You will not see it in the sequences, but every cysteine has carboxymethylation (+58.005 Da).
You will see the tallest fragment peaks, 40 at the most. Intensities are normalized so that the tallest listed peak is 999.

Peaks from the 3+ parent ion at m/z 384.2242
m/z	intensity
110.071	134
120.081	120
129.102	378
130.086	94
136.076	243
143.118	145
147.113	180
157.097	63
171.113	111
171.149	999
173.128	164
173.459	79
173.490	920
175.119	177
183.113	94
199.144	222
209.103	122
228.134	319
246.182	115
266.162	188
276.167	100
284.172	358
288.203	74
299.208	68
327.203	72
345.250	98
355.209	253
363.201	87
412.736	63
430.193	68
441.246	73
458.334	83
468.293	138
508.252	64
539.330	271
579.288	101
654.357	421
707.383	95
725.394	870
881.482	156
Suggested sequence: VVAGVAN(deam)ALAHK
Posterior probability: 99%
Competing matches: none
Monoisotopic mass: 1149.6506 Da; Error: +0.1 ppm; Matched intensity: 69%; Precursor neutral mass: 1149.651 Da
Labelled peaks: y1 147.113, y2 284.172, y3 355.209, y4 468.293, y5 539.330, y6 654.357, y7 725.394, y7²⁺ 363.201, y8²⁺ 412.736, y9 881.482, y9²⁺ 441.246, b2 199.144, b4 327.203, y1-H2O 129.102, y1-NH3 130.086, y2-H2O 266.162, a2 171.149, a4 299.208, internal-VA-CO 143.118, internal-GV 157.097, internal-VA 171.113, internal-AH 209.103, internal-VAG 228.134, Imm-H 110.071

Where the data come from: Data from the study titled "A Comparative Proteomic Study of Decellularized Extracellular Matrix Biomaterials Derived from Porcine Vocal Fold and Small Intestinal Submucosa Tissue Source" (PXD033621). The sample material stems from Sus scrofa. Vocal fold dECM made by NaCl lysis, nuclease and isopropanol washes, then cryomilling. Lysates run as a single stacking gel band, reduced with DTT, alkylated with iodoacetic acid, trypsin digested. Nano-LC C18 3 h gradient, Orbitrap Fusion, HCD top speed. Sample details: material: small intestinal submucosa; treatment: decellularized (commercial). Proteins were proteolysed with trypsin. What were the spectra measured on? Orbitrap Fusion.